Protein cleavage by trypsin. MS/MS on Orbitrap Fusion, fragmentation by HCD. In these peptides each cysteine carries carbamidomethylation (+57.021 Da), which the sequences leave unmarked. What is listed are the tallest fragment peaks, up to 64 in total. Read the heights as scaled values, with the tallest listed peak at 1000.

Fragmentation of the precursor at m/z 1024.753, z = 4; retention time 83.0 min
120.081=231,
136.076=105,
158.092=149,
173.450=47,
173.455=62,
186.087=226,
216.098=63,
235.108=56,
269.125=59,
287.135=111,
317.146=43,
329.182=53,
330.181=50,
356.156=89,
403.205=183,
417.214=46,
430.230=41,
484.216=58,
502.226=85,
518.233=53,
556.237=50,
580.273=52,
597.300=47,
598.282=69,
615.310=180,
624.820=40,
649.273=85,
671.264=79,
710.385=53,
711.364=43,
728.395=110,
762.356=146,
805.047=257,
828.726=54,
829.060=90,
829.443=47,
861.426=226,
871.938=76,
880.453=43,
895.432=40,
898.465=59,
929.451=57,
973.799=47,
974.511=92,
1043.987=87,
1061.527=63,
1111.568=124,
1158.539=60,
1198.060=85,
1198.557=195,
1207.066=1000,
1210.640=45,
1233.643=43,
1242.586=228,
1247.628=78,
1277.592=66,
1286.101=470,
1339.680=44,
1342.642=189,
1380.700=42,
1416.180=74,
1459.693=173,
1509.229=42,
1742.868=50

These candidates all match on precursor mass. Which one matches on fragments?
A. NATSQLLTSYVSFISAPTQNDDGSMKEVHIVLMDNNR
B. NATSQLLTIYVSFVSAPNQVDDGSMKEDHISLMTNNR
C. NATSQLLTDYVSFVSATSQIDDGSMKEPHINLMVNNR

Choice A, NATSQLLTSYVSFISAPTQNDDGSMKEVHIVLMDNNR.

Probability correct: 99%
Explained peaks: 403.205 is y3 | 518.233 is y4 | 649.273 is y5 | 762.356 is y6 | 861.426 is y7 | 974.511 is y8 | 1111.568 is y9 | 1210.640 is y10 | 1339.680 is y11 | 1742.868 is y15 | 871.938 is y15 2+ | 929.451 is y16 2+ | 1043.987 is y18 2+ | 1158.539 is y20 2+ | 1207.066 is y21 2+ | 805.047 is y21 3+ | 1242.586 is y22 2+ | 828.726 is y22 3+ | 1286.101 is y23 2+ | 1342.642 is y24 2+ | 895.432 is y24 3+ | 1416.180 is y25 2+ | 1459.693 is y26 2+ | 1509.229 is y27 2+ | 186.087 is b2 | 287.135 is b3 | 502.226 is b5 | 615.310 is b6 | 728.395 is b7 | 829.443 is b8 | 1198.060 is y21-H2O 2+ | 1198.557 is y21-NH3 2+ | 1277.592 is y23-NH3 2+ | 269.125 is b3-H2O | 356.156 is b4-H2O | 484.216 is b5-H2O | 597.300 is b6-H2O | 598.282 is b6-NH3 | 710.385 is b7-H2O | 711.364 is b7-NH3 | 898.465 is b9-H2O | 1061.527 is b10-H2O | 1247.628 is b12-H2O | 158.092 is a2 | 216.098 is internal SQ | 235.108 is internal SF | 317.146 is internal TSQ | 329.182 is internal SQL | 430.230 is internal TSQL | 556.237 is internal PTQND | 671.264 is internal PTQNDD | 120.081 is imm. F | 136.076 is imm. Y | 829.060 is y22 3+ M+1